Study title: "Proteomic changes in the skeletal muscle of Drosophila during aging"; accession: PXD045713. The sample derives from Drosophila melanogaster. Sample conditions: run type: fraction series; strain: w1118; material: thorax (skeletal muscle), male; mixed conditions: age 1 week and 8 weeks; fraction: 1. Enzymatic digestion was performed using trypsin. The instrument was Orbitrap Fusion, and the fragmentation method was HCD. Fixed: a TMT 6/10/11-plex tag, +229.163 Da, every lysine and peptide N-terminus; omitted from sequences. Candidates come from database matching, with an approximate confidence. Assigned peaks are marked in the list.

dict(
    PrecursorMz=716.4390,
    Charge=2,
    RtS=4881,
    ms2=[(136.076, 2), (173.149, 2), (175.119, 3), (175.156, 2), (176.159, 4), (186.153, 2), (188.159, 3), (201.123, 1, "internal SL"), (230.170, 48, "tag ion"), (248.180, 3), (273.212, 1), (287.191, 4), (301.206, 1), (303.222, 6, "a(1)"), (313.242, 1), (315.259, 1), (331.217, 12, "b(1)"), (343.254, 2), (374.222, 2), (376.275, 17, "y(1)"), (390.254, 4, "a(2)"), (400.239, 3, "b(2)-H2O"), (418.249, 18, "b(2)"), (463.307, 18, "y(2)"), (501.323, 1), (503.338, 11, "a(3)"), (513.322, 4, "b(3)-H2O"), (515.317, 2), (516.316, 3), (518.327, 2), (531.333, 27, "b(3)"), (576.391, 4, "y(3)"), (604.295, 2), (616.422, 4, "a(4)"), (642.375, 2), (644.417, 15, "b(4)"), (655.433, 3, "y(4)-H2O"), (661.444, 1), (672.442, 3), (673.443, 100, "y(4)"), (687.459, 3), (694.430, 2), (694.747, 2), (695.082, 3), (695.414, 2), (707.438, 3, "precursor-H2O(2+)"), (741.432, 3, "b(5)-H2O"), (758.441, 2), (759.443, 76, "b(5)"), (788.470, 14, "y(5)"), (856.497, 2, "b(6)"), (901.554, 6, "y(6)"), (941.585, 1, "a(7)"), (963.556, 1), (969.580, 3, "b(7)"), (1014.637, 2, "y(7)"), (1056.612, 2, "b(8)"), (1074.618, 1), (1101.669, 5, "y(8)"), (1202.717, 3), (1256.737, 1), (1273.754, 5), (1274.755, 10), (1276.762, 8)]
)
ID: TSLIDPLSK
Reliability: probable, 90%
Close rivals: nothing close
Chemical formula: C59[13C]8H116N12[15N]2O19
Calculated mass: 1430.8750 Da
Mass error: -8.1 ppm
Explained intensity: 82%
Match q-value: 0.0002
Neutral mass: 1430.863 Da
Order taken from the database: none